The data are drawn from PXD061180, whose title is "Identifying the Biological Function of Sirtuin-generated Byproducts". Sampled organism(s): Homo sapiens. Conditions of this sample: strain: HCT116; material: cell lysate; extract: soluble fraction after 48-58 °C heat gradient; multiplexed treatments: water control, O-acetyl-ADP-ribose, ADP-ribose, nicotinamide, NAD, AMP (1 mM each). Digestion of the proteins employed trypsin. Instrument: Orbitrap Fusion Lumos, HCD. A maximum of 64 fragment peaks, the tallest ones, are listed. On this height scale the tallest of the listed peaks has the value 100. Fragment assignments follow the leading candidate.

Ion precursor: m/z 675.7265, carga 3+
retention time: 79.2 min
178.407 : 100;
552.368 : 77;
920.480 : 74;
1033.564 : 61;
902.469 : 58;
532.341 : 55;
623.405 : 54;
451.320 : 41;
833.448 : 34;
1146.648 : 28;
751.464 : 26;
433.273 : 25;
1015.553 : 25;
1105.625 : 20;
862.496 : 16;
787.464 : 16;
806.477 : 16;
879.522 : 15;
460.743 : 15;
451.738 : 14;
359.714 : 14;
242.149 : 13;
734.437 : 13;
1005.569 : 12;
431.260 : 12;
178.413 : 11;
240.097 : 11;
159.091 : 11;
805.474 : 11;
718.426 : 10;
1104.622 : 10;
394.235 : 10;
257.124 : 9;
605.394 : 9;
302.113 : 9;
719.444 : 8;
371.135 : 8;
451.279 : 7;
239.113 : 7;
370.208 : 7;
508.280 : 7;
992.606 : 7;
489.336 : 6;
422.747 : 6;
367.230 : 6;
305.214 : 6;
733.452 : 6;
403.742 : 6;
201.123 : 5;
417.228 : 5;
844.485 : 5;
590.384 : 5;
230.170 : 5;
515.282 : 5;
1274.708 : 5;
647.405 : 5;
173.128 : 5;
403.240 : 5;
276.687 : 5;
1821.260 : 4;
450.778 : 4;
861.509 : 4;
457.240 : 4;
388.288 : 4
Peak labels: [(451.320, "y1 +K[TMTpro]"), (552.368, "y2 +T"), (276.687, "y2^2"), (623.405, "y3 +A"), (751.464, "y4 +Q"), (879.522, "y5 +Q"), (992.606, "y6 +I"), (433.273, "b1 +[TMTpro]-Q"), (532.341, "b2 +V"), (718.426, "b3 +W"), (833.448, "b4 +D"), (920.480, "b5 +S"), (1033.564, "b6 +I"), (1146.648, "b7 +I"), (1274.708, "b8 +Q"), (605.394, "y3-H2O"), (733.452, "y4-H2O"), (734.437, "y4-NH3"), (367.230, "y4-H2O^2"), (861.509, "y5-H2O"), (862.496, "y5-NH3"), (431.260, "y5-H2O^2"), (902.469, "b5-H2O"), (1015.553, "b6-H2O"), (1005.569, "a6"), (173.128, "internal SI-CO"), (201.123, "internal SI"), (242.149, "internal IQ"), (257.124, "internal QQ"), (302.113, "internal WD"), (370.208, "internal IQQ"), (159.091, "imm. W"), (305.214, "cleaved tag")]
Interpretation: [TMTpro]-QVWDSIIQQATK[TMTpro] (firm, 99%)
Modified residues: a TMTpro tag on the N-terminus and a TMTpro tag on K12; Elemental formula: C79[13C]14H151N19[15N]4O26; Explained intensity: 68%; Bonds covered: 11 of 11; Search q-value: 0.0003; Species: Homo sapiens; Measured neutral mass: 2024.158 Da; Cleavage: one end was not made by the enzyme